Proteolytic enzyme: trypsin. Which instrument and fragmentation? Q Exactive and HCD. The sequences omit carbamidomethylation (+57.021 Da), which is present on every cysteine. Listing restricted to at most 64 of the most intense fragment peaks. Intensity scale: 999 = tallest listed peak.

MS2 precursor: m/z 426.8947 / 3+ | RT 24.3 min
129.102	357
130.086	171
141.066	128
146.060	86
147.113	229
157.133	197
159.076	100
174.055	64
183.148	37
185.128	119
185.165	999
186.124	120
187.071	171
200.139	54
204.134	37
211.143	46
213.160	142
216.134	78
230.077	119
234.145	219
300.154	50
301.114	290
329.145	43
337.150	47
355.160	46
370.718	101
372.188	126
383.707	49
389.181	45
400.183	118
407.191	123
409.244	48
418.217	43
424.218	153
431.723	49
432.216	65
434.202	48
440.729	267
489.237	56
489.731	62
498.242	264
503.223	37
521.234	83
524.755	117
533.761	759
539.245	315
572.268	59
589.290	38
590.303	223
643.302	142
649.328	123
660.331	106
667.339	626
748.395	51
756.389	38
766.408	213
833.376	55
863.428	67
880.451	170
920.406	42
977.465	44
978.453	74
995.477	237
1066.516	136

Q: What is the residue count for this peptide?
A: 11 residues in total.

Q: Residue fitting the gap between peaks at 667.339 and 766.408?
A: Between the peaks lies a gap of 99.069, matching valine (V), for which the residue mass is 99.068.

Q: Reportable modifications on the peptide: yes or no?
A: Yes, namely oxidation to kynurenine on W9.

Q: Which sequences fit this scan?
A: VIADNVKDW[Trp->Kynurenin]SK, 90%

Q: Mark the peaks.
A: 147.11: y1, 234.15: y2, 424.22: y3, 539.25: y4, 667.34: y5, 766.41: y6, 383.71: y6++, 880.45: y7, 440.73: y7++, 995.48: y8, 498.24: y8++, 1066.52: y9, 533.76: y9++, 590.30: y10++, 213.16: b2, 370.72: b7++, 129.10: y1-H2O, 130.09: y1-NH3, 216.13: y2-H2O, 407.19: y3-NH3, 521.23: y4-H2O, 649.33: y5-H2O, 748.40: y6-H2O, 863.43: y7-NH3, 431.72: y7-H2O++, 432.22: y7-NH3++, 977.47: y8-H2O, 978.45: y8-NH3, 489.24: y8-H2O++, 489.73: y8-NH3++, 524.76: y9-H2O++, 185.17: a2, 157.13: internal IA-CO, 159.08: internal AD-CO, 185.13: internal IA, 187.07: internal AD, 230.08: internal DN, 300.15: internal IAD, 301.11: internal ADN, 329.15: internal DNV, 400.18: internal ADNV, 434.20: internal KDW[Trp->Kynurenin]

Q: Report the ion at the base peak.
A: What appears at m/z 185.165 is a2, namely the first 2 residues (VI), charge 1+, minus CO.

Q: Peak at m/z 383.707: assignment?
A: The peak at m/z 383.707 is the ion y6++, which here means the last 6 residues (VKDWSK), charge 2+.

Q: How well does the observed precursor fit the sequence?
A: Calculation gives m/z 426.8945, hence an error of +0.6 ppm.